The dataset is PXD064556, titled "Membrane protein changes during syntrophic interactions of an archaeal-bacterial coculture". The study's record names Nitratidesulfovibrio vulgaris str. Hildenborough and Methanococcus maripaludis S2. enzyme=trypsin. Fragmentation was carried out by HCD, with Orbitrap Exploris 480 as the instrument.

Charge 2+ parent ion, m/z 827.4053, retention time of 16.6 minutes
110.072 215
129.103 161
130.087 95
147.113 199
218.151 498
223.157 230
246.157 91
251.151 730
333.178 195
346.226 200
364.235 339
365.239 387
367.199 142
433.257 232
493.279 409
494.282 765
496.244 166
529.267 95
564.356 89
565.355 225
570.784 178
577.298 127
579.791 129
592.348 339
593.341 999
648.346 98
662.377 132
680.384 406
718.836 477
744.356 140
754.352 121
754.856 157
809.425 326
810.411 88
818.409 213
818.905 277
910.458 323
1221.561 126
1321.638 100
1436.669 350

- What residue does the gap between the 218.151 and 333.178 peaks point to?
  A gap of 115.027 fits aspartate (D), residue mass 115.027.

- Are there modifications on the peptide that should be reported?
  No reportable modification.

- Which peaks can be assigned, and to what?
  147.11 y1, 218.15 y2, 333.18 y3, 496.24 y4, 744.36 y6, 1221.56 y11, 433.26 b3, 910.46 b8, 529.27 b9²⁺, 579.79 b10²⁺, 1321.64 b11, 1436.67 b12, 718.84 b12²⁺, 754.35 b13²⁺, 129.10 y1-H2O, 130.09 y1-NH3, 570.78 b10-H2O²⁺, 818.41 precursor-H2O²⁺, 110.07 H immonium, 754.86 b13²⁺ isotope, 818.91 precursor-H2O²⁺ isotope

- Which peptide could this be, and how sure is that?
  LYRPGHADFTYDAK - 99%

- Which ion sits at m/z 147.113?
  The peak at m/z 147.113 belongs to y1, i.e. the last residue (K), charge 1+.

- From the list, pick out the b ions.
  b3, b8, b9, b10, b11, b12 and b13.

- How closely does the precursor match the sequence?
  A theoretical m/z of 827.4046 puts the error at +0.8 ppm.

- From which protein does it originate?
  Chorismate synthase (aroC, Q72DN5, Nitratidesulfovibrio vulgaris), residues 101 to 114.